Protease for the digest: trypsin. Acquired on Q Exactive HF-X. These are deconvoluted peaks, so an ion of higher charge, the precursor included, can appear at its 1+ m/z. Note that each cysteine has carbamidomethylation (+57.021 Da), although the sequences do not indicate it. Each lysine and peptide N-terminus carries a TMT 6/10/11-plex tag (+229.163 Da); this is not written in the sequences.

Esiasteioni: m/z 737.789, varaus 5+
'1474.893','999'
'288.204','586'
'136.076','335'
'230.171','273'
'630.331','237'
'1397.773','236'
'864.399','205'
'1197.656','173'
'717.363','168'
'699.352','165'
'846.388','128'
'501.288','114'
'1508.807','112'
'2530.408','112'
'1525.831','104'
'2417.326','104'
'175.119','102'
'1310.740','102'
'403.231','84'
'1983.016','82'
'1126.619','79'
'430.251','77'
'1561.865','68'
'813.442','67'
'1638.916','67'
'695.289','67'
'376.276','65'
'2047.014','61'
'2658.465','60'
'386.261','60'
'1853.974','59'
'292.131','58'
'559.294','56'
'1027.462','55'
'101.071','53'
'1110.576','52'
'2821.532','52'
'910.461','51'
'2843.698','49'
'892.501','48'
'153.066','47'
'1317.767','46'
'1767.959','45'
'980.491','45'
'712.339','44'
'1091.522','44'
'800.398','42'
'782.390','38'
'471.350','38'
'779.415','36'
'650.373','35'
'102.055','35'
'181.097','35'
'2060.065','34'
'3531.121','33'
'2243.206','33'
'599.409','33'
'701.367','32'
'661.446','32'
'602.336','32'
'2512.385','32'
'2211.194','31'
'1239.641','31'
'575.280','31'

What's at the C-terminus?
It is arginine (R).

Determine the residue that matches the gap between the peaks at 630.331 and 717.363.
Taking the difference yields 87.032, in agreement with serine (S), residue mass 87.032.

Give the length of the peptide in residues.
A total of 26 residues.

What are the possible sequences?
AEAESM[+15.9949]YQIKYEELQSLAGKHGDDLR (secure)

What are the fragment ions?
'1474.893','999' ?
'288.204','586' y_2
'136.076','335' imm(Y)
'230.171','273' whole tag
'630.331','237' b_4
'1397.773','236' y_11
'864.399','205' b_6
'1197.656','173' y_9
'717.363','168' b_5
'699.352','165' b_5-H2O
'846.388','128' b_6-H2O
'501.288','114' b_3
'1508.807','112' y_12-NH3
'2530.408','112' y_18
'1525.831','104' y_12
'2417.326','104' y_17
'175.119','102' y_1
'1310.740','102' y_10
'403.231','84' y_3
'1983.016','82' b_13-CH4SO
'1126.619','79' y_8
'430.251','77' b_2
'1561.865','68' b_10-CH4SO
'813.442','67' b_10 2+
'1638.916','67' y_13
'695.289','67' ?
'376.276','65' ?
'2047.014','61' b_13
'2658.465','60' y_19
'386.261','60' ?
'1853.974','59' b_12-CH4SO
'292.131','58' YQ internal
'559.294','56' ?
'1027.462','55' b_7
'101.071','53' imm(Q)
'1110.576','52' ?
'2821.532','52' y_20
'910.461','51' ?
'2843.698','49' ?
'892.501','48' ?
'153.066','47' ?
'1317.767','46' ?
'1767.959','45' y_14
'980.491','45' ?
'712.339','44' y_6
'1091.522','44' b_8-CH4SO
'800.398','42' b_6-CH4SO
'782.390','38' ?
'471.350','38' IK internal
'779.415','36' KYEE internal
'650.373','35' KYE internal
'102.055','35' imm(E)
'181.097','35' ?
'2060.065','34' y_16
'3531.121','33' ?
'2243.206','33' ?
'599.409','33' QIK internal
'701.367','32' ?
'661.446','32' ?
'602.336','32' a_4
'2512.385','32' y_18-H2O
'2211.194','31' ?
'1239.641','31' ?
'575.280','31' y_5

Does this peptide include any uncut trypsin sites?
Yes; the enzyme missed 2, after K10 and K20.

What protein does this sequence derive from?
Keratin, type II cytoskeletal 8 (KRT8, P05787), residues 276 to 301.